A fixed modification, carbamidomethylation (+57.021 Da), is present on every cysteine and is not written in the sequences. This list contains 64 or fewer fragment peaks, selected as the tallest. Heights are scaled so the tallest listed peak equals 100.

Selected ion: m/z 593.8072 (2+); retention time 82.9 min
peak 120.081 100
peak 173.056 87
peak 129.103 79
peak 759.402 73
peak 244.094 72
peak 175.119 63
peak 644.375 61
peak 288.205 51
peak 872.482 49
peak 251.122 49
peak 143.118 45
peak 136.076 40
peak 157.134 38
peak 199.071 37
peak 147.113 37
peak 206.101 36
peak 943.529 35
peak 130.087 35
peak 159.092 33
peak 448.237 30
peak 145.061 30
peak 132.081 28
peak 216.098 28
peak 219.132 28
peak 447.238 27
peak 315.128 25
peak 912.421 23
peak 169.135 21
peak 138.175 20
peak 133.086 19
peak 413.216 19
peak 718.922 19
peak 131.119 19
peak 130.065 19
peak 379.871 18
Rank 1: N[Deamidated]GAALDNIEIR
Confidence in the match: 98%
Molecular formula: C49H83N15O19 | Error: +0.7 ppm | Intensity explained: 41% | Backbone bonds with an ion: 7 of 10 | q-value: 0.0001 | Neutral mass: 1185.600 Da | Order taken from the database: N1-G2, N7-E9
Fragment assignments:
145.06 → a2
173.06 → b2
175.12 → y1
216.10 → a3
244.09 → b3
288.21 → y2
315.13 → b4
644.38 → y5
759.40 → y6
872.48 → y7
943.53 → y8

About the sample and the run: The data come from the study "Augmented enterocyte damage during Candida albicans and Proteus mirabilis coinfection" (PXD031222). The study's record names Candida albicans and Proteus mirabilis HI4320. Sample conditions: strain: HI4320; medium: KBM cell culture medium; treatment: none (unconditioned medium); time: 5 h. Protease: trypsin. Source instrument: Q Exactive HF.